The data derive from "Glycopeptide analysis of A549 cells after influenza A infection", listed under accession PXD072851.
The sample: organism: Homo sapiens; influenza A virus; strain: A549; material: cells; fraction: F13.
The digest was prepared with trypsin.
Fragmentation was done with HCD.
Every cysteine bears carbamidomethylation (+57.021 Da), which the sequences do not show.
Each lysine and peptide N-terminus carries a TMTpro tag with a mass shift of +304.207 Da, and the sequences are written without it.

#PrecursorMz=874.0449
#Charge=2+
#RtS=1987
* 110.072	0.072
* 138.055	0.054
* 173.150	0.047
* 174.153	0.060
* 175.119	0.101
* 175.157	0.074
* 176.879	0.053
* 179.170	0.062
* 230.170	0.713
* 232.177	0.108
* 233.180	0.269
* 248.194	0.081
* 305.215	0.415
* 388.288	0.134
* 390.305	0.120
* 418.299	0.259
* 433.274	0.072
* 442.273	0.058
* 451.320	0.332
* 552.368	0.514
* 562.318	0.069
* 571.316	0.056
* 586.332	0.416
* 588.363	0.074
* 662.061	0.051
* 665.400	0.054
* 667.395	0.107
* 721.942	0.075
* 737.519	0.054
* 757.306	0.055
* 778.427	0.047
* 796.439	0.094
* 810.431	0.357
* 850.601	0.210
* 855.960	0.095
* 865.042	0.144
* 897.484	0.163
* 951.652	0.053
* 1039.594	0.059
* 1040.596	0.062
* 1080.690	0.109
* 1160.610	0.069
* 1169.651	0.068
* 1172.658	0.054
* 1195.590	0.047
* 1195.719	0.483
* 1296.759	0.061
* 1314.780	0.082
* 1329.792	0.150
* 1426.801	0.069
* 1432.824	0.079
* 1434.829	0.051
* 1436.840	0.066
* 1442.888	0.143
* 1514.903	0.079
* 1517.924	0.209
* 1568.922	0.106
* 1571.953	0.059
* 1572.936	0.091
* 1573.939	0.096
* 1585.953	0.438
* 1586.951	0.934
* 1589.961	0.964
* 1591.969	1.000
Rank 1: IKTEDTK 0.99
PTMs: only the fixed ones
Elemental formula: C59[13C]21H138N12[15N]6O23
Backbone bonds with an ion: 6 of 6
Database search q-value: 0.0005
Protein: DNA topoisomerase 1 (TOP1, P11387)
Position in protein: 152-158
Protein's organism: Homo sapiens
Neutral mass: 1746.075 Da
Order not fixed by the main ion series: none
What each peak is: 451.320 y1 | 552.368 y2 | 667.395 y3 | 796.439 y4 | 897.484 y5 | 1329.792 y6 | 665.400 y6^2 | 418.299 b1 | 850.601 b2 | 951.652 b3 | 1080.690 b4 | 1195.719 b5 | 1296.759 b6 | 778.427 y4-H2O | 390.305 a1 | 865.042 precursor-H2O^2 | 305.215 cleaved tag